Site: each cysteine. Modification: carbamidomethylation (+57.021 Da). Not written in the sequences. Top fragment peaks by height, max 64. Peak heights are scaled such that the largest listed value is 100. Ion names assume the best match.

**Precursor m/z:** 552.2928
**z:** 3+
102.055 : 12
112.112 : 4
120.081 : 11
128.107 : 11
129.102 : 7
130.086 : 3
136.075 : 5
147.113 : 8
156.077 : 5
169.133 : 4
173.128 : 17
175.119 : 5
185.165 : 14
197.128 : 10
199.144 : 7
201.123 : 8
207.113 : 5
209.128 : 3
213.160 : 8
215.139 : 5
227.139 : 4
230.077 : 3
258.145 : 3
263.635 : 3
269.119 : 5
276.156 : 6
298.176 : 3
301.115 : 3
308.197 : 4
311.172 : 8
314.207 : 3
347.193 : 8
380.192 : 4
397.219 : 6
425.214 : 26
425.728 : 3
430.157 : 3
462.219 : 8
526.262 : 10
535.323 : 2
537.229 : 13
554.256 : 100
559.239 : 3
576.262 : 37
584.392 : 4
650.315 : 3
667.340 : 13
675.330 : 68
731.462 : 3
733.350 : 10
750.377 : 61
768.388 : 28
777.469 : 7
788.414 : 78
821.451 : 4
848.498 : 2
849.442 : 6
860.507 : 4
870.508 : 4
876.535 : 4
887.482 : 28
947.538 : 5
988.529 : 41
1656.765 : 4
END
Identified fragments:
147.113,y1
276.156,y2
347.193,y3
462.219,y4
576.262,y5
675.330,y6
788.414,y7
887.482,y8
988.529,y9
197.128,b2
311.172,b3
425.214,b4
554.256,b5
667.340,b6
768.388,b7
129.102,y1-H2O
130.086,y1-NH3
258.145,y2-H2O
559.239,y5-NH3
537.229,b5-NH3
650.315,b6-NH3
750.377,b7-H2O
849.442,b8-H2O
112.112,a1
169.133,a2
397.219,a4
526.262,a5
173.128,internal-TV-CO
185.165,internal-VL-CO
201.123,internal-TV
213.160,internal-VL
215.139,internal-IT
230.077,internal-ND
301.115,internal-NDA
314.207,internal-ITV
430.157,internal-NDAE
102.055,immonium E
Candidates:
1. [Delta:H(2)C(2)]-IGNNEITVLVNDAEK | 85%
2. anything else | 15%
Theoretical neutral mass: 1653.8574 Da | Precursor mass error: -0.5 ppm | Share of listed intensity explained: 84% | Bonds covered: 13 of 14 | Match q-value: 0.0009 | Source protein: ATP synthase epsilon chain, chloroplastic (atpE, Q3C1J6) | Location: 69-83 | Precursor neutral mass: 1653.857 Da | Order not fixed by the main ion series: I1-G2

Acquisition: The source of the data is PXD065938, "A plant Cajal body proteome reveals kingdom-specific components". Species of origin: Nicotiana benthamiana. Conditions of this sample: material: leaf nuclear fractions and isolated Cajal bodies; extract: fluorescence-activated sorted nuclei and particles, crosslink reversed; method: label-free, Orbitrap Exploris 480, top20 HCD; pooled peak list. Protein digestion was performed with trypsin. Multiply charged fragments may be listed at their singly charged m/z, since the data were charge-deconvoluted.